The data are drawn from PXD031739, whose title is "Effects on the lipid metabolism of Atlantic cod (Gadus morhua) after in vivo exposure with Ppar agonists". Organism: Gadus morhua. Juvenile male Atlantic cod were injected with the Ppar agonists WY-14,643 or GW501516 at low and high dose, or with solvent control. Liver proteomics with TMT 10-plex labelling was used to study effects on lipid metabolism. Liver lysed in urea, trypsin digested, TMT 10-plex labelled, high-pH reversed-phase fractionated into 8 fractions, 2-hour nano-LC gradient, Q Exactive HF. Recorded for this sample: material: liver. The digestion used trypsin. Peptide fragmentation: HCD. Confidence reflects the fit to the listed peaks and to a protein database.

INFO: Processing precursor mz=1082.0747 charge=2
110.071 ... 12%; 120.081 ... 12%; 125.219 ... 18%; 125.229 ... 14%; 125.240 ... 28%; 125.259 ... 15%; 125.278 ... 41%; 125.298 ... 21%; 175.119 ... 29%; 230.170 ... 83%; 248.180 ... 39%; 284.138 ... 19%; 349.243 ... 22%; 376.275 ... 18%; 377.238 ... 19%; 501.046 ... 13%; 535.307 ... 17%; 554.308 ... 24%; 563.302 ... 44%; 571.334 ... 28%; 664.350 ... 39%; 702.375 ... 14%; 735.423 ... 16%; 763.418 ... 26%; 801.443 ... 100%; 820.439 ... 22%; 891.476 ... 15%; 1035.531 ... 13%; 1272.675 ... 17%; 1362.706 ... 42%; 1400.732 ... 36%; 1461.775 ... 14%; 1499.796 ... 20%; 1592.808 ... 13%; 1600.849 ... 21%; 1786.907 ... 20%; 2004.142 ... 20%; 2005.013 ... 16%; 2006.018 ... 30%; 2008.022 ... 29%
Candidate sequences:
1. (+229.16)-FGETVGAGSLVDVMPWLR | 0.99
Modifications: a TMT 6/10/11-plex tag on the N-terminus
Calculated monoisotopic mass: 2162.1397 Da
Precursor mass error: -2.2 ppm
Order not shown by the fragments: G2-E3, G8-S9, L10-D12, P15-L17
Peak annotations: Imm-F (120.081) | y1 (175.119) | tag ion (230.170) | int PW (284.138) | a1 (349.243) | b1 (377.238) | a3 (535.307) | y4-NH3 (554.308) | b3 (563.302) | y4 (571.334) | b4 (664.350) | y5 (702.375) | a5 (735.423) | b5 (763.418) | y6 (801.443) | b6 (820.439) | b7 (891.476) | b9 (1035.531) | y11 (1272.675) | b12 (1362.706) | y13 (1400.732) | b13 (1461.775) | y14 (1499.796) | b14 (1592.808) | y15 (1600.849) | y17 (1786.907)